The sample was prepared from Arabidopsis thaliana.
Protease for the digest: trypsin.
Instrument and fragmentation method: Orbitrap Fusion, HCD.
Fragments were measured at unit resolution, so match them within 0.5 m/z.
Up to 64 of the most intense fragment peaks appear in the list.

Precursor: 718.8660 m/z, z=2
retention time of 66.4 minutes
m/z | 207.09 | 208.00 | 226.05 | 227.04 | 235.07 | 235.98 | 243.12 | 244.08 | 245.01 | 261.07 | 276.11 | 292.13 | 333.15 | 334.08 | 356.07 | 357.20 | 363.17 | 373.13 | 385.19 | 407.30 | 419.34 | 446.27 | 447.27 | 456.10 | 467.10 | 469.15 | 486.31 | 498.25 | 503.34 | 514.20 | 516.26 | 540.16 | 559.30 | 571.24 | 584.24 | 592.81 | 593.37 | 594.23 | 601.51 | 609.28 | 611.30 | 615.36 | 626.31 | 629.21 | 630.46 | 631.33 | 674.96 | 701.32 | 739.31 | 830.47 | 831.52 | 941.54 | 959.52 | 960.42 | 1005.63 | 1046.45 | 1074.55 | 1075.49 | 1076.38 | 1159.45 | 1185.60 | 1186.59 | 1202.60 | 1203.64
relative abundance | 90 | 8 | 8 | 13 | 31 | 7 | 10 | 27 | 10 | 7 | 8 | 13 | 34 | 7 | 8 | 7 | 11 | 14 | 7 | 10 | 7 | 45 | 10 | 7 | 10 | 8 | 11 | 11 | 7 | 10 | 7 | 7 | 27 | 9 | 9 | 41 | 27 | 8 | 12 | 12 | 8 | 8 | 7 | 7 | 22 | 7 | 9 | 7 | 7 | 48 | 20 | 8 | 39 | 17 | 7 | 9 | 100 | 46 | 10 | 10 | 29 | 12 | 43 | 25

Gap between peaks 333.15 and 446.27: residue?
The interval measures 113.12 and matches leucine or isoleucine (L/I), residue mass 113.08.

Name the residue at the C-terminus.
Lysine (K)

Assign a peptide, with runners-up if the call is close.
AYQDELSAILGEK, probability 0.99

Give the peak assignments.
y2+ (276.11), y3+ (333.15), y4+ (446.27), y5+ (559.30), y6+ (630.46), y8+ (830.47), y9+ (959.52), y10+ (1074.55), y11+ (1202.60), b2+ (235.07), b3+ (363.17), y9-H2O+ (941.54), y11-NH3+ (1185.60), y11-H2O++ (592.81), a2+ (207.09), y4+ iso1 (447.27), y6+ iso1 (631.33), y8+ iso1 (831.52), y9+ iso1 (960.42), y10+ iso1 (1075.49), y11-NH3+ iso1 (1186.59), y11+ iso1 (1203.64)

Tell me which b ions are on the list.
b2 and b3.

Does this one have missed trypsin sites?
Missed sites: 0.